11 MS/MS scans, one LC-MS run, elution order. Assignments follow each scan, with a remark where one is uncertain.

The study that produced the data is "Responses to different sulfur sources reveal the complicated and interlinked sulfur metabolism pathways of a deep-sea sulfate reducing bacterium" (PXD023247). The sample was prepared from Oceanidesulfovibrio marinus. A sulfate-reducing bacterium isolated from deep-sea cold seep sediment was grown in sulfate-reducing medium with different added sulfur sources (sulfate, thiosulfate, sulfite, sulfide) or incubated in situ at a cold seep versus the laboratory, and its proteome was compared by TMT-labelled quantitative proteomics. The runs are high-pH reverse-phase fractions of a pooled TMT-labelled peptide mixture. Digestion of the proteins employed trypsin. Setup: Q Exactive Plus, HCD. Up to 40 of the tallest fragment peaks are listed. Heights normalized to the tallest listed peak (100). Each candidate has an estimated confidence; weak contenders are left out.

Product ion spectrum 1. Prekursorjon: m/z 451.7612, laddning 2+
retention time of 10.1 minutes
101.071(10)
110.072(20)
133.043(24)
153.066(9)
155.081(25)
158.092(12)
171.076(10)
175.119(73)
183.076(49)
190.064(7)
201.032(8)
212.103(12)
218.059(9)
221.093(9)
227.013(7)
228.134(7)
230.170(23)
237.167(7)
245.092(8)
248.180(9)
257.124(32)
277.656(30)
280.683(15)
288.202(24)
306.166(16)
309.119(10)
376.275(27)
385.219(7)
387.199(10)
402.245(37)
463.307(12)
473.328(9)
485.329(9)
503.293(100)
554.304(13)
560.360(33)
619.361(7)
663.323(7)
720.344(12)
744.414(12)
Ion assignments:
  376.275 y1 +K[TMT6plex]
  463.307 y2 +S
  560.360 y3 +P
  228.134 b3 +AGV
  101.071 a2
  230.170 intact tag
Ranked matches:
1) AGVDPSK[TMT6plex] [0.50]
Neutral mass: 901.508 Da

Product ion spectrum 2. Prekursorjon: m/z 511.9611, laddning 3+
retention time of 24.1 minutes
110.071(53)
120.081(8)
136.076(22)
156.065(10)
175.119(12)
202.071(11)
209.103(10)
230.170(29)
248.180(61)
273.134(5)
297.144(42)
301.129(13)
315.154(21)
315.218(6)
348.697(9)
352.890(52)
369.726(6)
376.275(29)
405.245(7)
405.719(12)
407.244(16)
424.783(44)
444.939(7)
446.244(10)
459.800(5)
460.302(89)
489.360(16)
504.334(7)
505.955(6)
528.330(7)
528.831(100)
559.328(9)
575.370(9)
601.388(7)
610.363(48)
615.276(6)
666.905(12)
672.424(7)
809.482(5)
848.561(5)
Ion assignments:
  376.275 y1 +K[TMT6plex]
  504.334 y2 +Q
  575.370 y3 +A
  446.244 b2 +[TMT6plex]-TD
  559.328 b3 +L
  348.697 b4^2+ +H
  405.719 b5^2+ +N
  110.071 immonium H
  120.081 immonium F
  230.170 intact tag
Ranked matches:
1) [TMT6plex]-TDLHNFAQK[TMT6plex] at M+2 [0.90]
Modified residues: a TMT 6/10/11-plex tag on the N-terminus and a TMT 6/10/11-plex tag on K9; Theoretical neutral mass: 1530.8560 Da; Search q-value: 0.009; Organism: Oceanidesulfovibrio marinus; Neutral mass: 1532.861 Da (M+2 peak); Stretches of unproven order: T1-D2

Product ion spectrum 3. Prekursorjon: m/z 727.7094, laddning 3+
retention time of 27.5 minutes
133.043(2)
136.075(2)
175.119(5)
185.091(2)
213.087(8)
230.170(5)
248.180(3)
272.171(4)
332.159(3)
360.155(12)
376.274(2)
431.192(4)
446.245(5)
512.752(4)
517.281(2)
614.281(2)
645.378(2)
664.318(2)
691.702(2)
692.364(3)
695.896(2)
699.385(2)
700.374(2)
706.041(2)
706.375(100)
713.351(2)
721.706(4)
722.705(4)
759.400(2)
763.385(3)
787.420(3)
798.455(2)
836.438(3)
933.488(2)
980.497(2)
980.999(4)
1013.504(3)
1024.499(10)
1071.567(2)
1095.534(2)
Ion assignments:
  175.119 y1 +R
  272.171 y2 +P
  759.400 y14^2+
  446.245 b2 +[TMT6plex]-TN[Deamidated]
  517.281 b3 +A
  664.318 b4 +M[Oxidation]
  763.385 b5 +V
  933.488 b7 +VA
  787.420 y6-NH3
  1071.567 y10-NH3
  699.385 b5-CH4SO
  798.455 b6-CH4SO
  706.375 parent-CH4SO^3+
  721.706 parent-H2O^3+
  133.043 immonium C(cam)
  136.075 immonium Y
  230.170 intact tag
Ranked matches:
1) [TMT6plex]-TN[Deamidated]AM[Oxidation]VVAC[Carbamidomethyl]GGAVNVYRPR [0.90]
Modified residues: a TMT 6/10/11-plex tag on the N-terminus, deamidation on N2, oxidation on M4 and carbamidomethylation on C8; Theoretical neutral mass: 2180.1033 Da; Precursor error: +1.4 ppm; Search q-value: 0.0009; Organism: Oceanidesulfovibrio marinus; Neutral mass: 2180.106 Da; Stretches of unproven order: T1-N2, V6-A7, C8-R16

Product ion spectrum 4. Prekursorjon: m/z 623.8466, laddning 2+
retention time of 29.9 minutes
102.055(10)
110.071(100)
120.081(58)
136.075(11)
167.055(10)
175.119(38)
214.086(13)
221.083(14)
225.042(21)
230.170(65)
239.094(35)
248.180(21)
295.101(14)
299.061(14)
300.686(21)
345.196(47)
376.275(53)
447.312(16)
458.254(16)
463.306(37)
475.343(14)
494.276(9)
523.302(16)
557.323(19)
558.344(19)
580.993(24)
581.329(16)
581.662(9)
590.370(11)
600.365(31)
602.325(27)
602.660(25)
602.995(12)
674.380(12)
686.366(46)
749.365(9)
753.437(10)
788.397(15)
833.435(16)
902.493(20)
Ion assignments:
  175.119 y1 +R
  674.380 y6
  902.493 y8 +LD
  345.196 b1 +[TMT6plex]-N[Deamidated]
  102.055 immonium E
  230.170 intact tag
Ranked matches:
1) [TMT6plex]-N[Deamidated]LDESGIIR [0.40]
Neutral mass: 1245.679 Da

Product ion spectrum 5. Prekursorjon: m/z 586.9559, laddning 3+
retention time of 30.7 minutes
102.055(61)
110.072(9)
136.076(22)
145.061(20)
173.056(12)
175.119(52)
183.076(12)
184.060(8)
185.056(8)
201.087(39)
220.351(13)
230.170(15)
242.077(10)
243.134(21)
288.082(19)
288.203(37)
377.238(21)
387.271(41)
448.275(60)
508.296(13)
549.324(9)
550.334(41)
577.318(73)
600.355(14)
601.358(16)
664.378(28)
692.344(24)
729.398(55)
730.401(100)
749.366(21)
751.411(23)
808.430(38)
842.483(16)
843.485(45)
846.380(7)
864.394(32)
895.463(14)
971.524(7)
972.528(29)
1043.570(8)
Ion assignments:
  175.119 y1 +R
  288.203 y2 +I
  387.271 y3 +V
  550.334 y4 +Y
  664.378 y5 +N
  751.411 y6 +S
  808.430 y7 +G
  895.463 y8 +S
  377.238 b1 +[TMT6plex]-F
  448.275 b2 +A
  577.318 b3 +E
  692.344 b4 +N[Deamidated]
  749.366 b5 +G
  864.394 b6 +D
  846.380 b6-H2O
  549.324 a3
  145.061 internal SG
  173.056 internal N[Deamidated]G
  183.076 internal AE-H2O
  201.087 internal AE
  288.082 internal N[Deamidated]GD
  102.055 immonium E
  136.076 immonium Y
  230.170 intact tag
Ranked matches:
1) [TMT6plex]-FAEN[Deamidated]GDSGSNYVIR [0.99]
Modified residues: a TMT 6/10/11-plex tag on the N-terminus and deamidation on N4; Theoretical neutral mass: 1757.8423 Da; Precursor error: +2.0 ppm; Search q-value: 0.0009; Organism: Oceanidesulfovibrio marinus; Neutral mass: 1757.846 Da; Stretches of unproven order: none

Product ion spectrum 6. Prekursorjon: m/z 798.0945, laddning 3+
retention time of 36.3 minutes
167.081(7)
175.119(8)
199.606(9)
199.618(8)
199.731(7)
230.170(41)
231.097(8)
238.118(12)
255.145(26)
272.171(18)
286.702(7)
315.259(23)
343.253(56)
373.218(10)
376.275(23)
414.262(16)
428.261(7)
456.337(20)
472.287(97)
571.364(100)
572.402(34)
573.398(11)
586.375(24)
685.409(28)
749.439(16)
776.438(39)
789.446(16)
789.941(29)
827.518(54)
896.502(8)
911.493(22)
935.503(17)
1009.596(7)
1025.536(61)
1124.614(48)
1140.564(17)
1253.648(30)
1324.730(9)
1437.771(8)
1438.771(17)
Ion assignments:
  376.275 y1 +K[TMT6plex]
  286.702 y3^2+ +PV
  827.518 y6 +PSA
  414.262 y6^2+
  586.375 b4
  749.439 b5 +Y
  935.503 b7 +GE
  1324.730 y11-H2O
  230.170 intact tag
Ranked matches:
1) [TMT6plex]-GSVIYGEN[Deamidated]GETEVPSAPVK[TMT6plex] [0.80]
Neutral mass: 2391.262 Da

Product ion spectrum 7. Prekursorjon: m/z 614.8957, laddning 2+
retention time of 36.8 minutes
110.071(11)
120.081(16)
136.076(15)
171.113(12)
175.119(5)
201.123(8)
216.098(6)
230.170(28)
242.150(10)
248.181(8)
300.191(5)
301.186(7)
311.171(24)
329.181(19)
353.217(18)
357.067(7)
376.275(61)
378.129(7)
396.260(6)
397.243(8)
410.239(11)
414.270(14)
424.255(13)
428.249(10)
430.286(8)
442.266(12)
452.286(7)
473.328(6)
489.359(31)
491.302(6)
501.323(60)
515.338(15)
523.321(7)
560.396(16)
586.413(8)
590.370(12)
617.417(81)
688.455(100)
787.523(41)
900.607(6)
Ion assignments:
  376.275 y1 +K[TMT6plex]
  489.359 y2 +L
  560.396 y3 +A
  617.417 y4 +G
  688.455 y5 +A
  787.523 y6 +V
  900.607 y7 +L
  171.113 b2 +LG
  242.150 b3 +A
  329.181 b4 +S
  442.266 b5 +L
  311.171 b4-H2O
  424.255 b5-H2O
  523.321 b6-H2O
  301.186 a4
  414.270 a5
  201.123 internal SL
  216.098 internal GAS
  300.191 internal SLV
  230.170 intact tag
Ranked matches:
1) LGASLVAGALK[TMT6plex] [0.99]
Modified residues: a TMT 6/10/11-plex tag on K11; Theoretical neutral mass: 1227.7754 Da; Precursor error: +1.2 ppm; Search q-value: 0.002; Organism: Oceanidesulfovibrio marinus; Neutral mass: 1227.777 Da; Stretches of unproven order: L1-G2

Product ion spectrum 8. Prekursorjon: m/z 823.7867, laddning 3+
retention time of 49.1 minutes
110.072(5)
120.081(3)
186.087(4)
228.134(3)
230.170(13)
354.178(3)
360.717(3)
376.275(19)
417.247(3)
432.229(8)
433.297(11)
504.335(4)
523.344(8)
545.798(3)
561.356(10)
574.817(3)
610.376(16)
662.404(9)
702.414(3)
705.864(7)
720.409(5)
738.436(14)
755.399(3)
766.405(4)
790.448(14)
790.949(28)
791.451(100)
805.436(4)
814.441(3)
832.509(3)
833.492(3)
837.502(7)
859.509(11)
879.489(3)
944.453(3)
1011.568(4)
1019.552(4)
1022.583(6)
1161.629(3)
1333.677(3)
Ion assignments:
  376.275 y1 +K[TMT6plex]
  859.509 y6
  1011.568 b8
  574.817 b9^2+ +H
  705.864 b11^2+ +FD
  755.399 b12^2+ +V
  110.072 immonium H
  120.081 immonium F
  230.170 intact tag
Ranked matches:
1) [TMT6plex]-GDNTPAIIHFDVVPGDTLK[TMT6plex] at M+2 [0.60]
Neutral mass: 2468.338 Da (M+2 peak)

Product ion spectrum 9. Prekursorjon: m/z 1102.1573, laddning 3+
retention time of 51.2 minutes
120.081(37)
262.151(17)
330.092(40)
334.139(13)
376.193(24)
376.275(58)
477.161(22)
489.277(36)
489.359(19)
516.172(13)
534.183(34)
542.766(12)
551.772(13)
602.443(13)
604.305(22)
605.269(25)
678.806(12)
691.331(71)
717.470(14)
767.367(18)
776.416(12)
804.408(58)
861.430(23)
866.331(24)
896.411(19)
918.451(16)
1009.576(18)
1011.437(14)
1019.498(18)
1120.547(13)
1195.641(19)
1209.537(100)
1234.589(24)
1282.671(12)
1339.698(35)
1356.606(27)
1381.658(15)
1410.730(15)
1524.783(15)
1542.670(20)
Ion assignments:
  262.151 y2 +SR
  376.193 y3 +N
  489.277 y4 +L
  604.305 y5 +D
  767.367 y6 +Y
  896.411 y7 +E
  1011.437 y8 +D
  1209.537 y10 +PT
  605.269 y10^2+
  1356.606 y11 +F
  678.806 y11^2+
  1542.670 y13 +GE
  691.331 b4
  804.408 b5 +I
  861.430 b6 +G
  918.451 b7 +G
  1019.498 b8 +T
  1120.547 b9 +T
  1234.589 b10 +N
  1381.658 b11 +F
  776.416 a5
  334.139 internal FGE
  120.081 immonium F
Ranked matches:
1) [TMT6plex]-DW[Dioxidation]AGIGGTTNFM[Oxidation]SFGEFPTDEYDLNSR [0.85]
Modified residues: a TMT 6/10/11-plex tag on the N-terminus, dioxidation on W2 and oxidation on M12; Theoretical neutral mass: 3303.4505 Da; Precursor error: -0.1 ppm; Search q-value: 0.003; Organism: Oceanidesulfovibrio marinus; Neutral mass: 3303.450 Da; Stretches of unproven order: D1-G4, M12-F14, G15-E16, P18-T19, S26-R27

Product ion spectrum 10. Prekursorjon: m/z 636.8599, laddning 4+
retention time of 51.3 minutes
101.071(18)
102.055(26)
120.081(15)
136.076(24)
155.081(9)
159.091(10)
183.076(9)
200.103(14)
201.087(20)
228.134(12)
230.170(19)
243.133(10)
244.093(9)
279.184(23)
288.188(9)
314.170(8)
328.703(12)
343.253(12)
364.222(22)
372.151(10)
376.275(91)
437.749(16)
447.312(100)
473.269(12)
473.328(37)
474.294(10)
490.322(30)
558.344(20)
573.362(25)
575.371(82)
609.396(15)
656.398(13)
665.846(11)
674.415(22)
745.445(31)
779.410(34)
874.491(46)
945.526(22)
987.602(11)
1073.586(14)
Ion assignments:
  376.275 y1 +K[TMT6plex]
  447.312 y2 +A
  575.371 y3 +Q
  288.188 y3^2+
  987.602 y7
  343.253 b1 +[TMT6plex]-L
  474.294 b2 +M
  573.362 b3 +V
  674.415 b4 +T
  745.445 b5 +A
  874.491 b6 +E
  945.526 b7 +A
  1073.586 b8 +Q
  558.344 y3-NH3
  656.398 b4-H2O
  183.076 internal AE-H2O
  200.103 internal AQ
  201.087 internal AE
  228.134 internal NI
  243.133 internal IE
  244.093 internal EN
  314.170 internal IEA
  372.151 internal QEN
  101.071 immonium Q
  102.055 immonium E
  230.170 intact tag
Ranked matches:
1) [TMT6plex]-LMVTAEAQQENIIEAVQAK[TMT6plex] [0.99]
Modified residues: a TMT 6/10/11-plex tag on the N-terminus and a TMT 6/10/11-plex tag on K19; Theoretical neutral mass: 2543.4035 Da; Precursor error: +2.8 ppm; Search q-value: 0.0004; Organism: Oceanidesulfovibrio marinus; Neutral mass: 2543.410 Da; Stretches of unproven order: Q9-I12, I13-V16

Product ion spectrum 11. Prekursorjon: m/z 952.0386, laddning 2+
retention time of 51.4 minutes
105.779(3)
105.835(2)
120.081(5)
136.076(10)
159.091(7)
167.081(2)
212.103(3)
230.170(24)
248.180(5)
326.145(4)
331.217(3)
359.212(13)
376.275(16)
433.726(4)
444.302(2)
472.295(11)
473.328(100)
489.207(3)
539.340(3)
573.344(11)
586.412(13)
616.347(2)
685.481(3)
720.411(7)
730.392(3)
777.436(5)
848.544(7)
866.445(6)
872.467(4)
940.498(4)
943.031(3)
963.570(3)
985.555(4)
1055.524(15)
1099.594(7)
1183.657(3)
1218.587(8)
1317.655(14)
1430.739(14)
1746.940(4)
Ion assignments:
  376.275 y1 +K[TMT6plex]
  473.328 y2 +P
  586.412 y3 +I
  685.481 y4 +V
  848.544 y5 +Y
  963.570 y6 +D
  1183.657 y8 +GY
  359.212 b1 +[TMT6plex]-E
  472.295 b2 +L
  573.344 b3 +T
  720.411 b4 +F
  777.436 b5 +G
  940.498 b6 +Y
  1055.524 b7 +D
  1218.587 b8 +Y
  1317.655 b9 +V
  1430.739 b10 +I
  331.217 a1
  444.302 a2
  943.031 parent-H2O^2+
  120.081 immonium F
  136.076 immonium Y
  230.170 intact tag
Ranked matches:
1) [TMT6plex]-ELTFGYDYVIPK[TMT6plex] [0.99]
Modified residues: a TMT 6/10/11-plex tag on the N-terminus and a TMT 6/10/11-plex tag on K12; Theoretical neutral mass: 1902.0544 Da; Precursor error: +4.3 ppm; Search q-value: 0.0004; Organism: Oceanidesulfovibrio marinus; Neutral mass: 1902.063 Da; Stretches of unproven order: none